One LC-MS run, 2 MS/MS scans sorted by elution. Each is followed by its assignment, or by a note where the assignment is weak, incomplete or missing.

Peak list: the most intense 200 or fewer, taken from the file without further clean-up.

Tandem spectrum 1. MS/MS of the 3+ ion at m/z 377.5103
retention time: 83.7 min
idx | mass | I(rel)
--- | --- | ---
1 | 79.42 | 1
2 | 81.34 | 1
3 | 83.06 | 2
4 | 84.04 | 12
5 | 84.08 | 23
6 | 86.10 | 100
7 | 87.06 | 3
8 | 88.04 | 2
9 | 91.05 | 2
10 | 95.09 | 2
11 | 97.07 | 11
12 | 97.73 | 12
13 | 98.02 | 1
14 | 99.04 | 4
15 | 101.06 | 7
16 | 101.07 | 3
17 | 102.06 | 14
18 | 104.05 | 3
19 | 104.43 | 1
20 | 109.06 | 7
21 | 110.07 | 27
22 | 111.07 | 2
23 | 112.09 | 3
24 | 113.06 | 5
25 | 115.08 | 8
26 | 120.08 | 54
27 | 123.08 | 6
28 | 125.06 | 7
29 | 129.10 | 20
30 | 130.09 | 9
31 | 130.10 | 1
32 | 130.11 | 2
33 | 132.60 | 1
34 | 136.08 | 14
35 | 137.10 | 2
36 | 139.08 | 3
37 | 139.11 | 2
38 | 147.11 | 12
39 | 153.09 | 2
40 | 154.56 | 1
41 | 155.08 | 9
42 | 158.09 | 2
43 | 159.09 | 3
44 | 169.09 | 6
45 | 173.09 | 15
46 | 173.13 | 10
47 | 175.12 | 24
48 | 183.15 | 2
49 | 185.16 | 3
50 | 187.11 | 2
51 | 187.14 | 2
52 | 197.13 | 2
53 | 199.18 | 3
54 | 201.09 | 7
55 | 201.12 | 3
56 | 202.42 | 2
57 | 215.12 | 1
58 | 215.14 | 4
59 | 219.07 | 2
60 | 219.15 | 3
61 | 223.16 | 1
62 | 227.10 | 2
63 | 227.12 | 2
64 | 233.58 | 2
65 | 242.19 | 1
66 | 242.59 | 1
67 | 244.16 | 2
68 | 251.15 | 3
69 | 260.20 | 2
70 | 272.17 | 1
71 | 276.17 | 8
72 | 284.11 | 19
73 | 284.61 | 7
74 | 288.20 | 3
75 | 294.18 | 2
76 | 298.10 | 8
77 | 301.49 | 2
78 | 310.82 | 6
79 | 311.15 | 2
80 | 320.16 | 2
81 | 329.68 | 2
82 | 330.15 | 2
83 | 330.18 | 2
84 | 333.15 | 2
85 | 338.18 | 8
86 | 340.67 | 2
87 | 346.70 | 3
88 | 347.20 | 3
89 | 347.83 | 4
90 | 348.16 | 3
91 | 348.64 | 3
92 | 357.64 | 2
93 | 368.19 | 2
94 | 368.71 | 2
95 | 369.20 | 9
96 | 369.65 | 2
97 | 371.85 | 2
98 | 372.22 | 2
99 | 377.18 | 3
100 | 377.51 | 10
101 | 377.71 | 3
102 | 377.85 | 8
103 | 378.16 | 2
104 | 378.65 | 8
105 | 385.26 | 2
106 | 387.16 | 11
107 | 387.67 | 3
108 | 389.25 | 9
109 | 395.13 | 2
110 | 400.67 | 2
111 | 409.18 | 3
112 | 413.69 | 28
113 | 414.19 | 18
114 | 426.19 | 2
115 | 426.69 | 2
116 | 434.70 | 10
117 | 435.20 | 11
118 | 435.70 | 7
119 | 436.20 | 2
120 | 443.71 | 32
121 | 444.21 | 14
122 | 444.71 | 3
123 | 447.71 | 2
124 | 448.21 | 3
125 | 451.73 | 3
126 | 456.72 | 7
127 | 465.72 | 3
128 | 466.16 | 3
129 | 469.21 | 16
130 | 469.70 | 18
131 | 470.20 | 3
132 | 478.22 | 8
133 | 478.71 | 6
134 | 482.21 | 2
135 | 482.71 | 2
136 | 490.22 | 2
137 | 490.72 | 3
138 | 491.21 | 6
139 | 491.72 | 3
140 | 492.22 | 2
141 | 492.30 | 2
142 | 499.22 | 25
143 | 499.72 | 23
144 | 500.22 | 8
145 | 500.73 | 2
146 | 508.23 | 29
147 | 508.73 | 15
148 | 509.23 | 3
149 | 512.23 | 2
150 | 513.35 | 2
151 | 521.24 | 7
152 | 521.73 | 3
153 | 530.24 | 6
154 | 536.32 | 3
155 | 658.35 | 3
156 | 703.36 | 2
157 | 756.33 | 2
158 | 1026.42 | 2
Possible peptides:
1. AELNEFLTR + a calcium ion in place of two protons (+37.947 Da) (site open), probability 75%
2. another sequence or form, probability 25%
Marked peaks: 175.12 is y1; 276.17 is y2; 389.25 is y3; 536.32 is y4; 409.18 is y6 2+; 465.72 is y7 2+; 310.82 is y7 3+; 530.24 is y8 2+; 201.09 is b2; 158.09 is y1-NH3; 400.67 is y6-NH3 2+; 456.72 is y7-H2O 2+; 521.24 is y8-H2O 2+; 173.09 is a2; 377.51 is precursor 3+; 84.04 is E-H2O immonium; 86.10 is L/I immonium; 87.06 is N immonium; 102.06 is E immonium; 112.09 is R-NH3 immonium; 120.08 is F immonium; 311.15 is y7 3+ isotope; 377.85 is precursor 3+ isotope; 521.73 is y8-H2O 2+ isotope

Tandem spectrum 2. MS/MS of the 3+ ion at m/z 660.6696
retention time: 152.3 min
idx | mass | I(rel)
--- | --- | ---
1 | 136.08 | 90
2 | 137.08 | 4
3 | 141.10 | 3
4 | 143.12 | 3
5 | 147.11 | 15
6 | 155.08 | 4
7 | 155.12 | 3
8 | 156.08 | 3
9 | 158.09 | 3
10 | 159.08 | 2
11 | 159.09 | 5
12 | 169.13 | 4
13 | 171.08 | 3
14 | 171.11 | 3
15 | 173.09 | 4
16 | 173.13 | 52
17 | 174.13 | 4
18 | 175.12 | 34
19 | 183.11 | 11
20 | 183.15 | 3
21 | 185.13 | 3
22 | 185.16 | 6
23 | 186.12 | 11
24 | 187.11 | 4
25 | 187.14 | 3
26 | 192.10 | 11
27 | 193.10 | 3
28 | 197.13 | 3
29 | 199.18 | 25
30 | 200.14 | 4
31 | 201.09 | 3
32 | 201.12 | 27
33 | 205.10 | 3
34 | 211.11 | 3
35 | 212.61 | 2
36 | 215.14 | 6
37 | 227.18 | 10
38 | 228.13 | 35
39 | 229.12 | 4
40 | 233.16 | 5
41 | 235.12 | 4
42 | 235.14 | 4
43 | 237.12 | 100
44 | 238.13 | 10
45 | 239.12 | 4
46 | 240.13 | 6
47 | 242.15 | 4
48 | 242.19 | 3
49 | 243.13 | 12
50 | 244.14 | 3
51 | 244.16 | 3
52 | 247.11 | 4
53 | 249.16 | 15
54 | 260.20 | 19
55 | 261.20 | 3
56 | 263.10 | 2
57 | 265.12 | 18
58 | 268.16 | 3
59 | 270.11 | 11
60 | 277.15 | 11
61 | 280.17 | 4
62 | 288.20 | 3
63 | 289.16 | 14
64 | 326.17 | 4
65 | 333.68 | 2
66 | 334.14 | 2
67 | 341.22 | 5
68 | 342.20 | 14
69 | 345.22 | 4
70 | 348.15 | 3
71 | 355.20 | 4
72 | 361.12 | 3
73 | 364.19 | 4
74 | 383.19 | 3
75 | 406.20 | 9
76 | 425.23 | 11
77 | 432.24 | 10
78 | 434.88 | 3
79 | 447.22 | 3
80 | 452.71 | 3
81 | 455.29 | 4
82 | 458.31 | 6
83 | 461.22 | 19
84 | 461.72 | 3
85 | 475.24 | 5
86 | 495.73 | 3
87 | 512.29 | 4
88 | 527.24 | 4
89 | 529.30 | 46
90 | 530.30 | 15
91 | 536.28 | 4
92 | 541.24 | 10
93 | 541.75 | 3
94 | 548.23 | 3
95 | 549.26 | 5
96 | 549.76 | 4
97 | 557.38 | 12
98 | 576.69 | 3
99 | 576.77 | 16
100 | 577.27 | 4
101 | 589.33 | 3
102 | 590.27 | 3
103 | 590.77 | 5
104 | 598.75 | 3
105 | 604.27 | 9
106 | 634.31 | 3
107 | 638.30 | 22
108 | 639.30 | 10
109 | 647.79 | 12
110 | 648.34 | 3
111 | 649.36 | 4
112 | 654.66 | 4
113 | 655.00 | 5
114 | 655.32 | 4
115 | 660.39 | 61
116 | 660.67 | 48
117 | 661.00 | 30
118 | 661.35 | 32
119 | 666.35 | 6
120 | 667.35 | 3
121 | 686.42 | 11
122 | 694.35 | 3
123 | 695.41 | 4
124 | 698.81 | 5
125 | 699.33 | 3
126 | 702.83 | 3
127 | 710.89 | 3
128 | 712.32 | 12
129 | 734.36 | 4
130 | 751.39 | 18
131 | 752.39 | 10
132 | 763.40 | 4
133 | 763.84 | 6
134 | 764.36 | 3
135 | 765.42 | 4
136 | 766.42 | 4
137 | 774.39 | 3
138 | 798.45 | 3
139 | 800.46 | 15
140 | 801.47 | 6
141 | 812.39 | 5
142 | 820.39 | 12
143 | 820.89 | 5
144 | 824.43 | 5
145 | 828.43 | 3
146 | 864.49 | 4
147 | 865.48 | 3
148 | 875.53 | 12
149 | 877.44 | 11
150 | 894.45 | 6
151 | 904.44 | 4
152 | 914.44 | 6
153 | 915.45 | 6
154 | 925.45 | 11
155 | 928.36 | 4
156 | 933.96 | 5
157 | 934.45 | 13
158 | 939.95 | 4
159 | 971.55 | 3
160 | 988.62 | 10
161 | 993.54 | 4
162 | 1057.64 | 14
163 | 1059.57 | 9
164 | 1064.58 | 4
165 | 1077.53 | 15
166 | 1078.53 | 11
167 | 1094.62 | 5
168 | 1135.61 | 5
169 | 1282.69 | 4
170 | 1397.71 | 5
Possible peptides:
1. LNIISNLDC[Carbamidomethyl]VNEVIGIR, carrying a calcium ion in place of two protons (+37.947 Da) at an undetermined site, probability 90%
Marked peaks: 175.12 is y1; 288.20 is y2; 345.22 is y3; 458.31 is y4; 557.38 is y5; 686.42 is y6; 800.46 is y7; 1059.57 is y9; 763.84 is y13 2+; 820.39 is y14 2+; 933.96 is y16 2+; 228.13 is b2; 341.22 is b3; 158.09 is y1-NH3; 925.45 is y16-NH3 2+; 211.11 is b2-NH3; 200.14 is a2; 654.66 is precursor-H2O 3+; 655.00 is precursor-NH3 3+; 660.67 is precursor 3+; 661.00 is precursor 3+ isotope; 820.89 is y14 2+ isotope

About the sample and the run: The origin of the sample is Mus musculus. The peptides come from proteins digested with trypsin. MS/MS on Q Exactive Plus, fragmentation by HCD.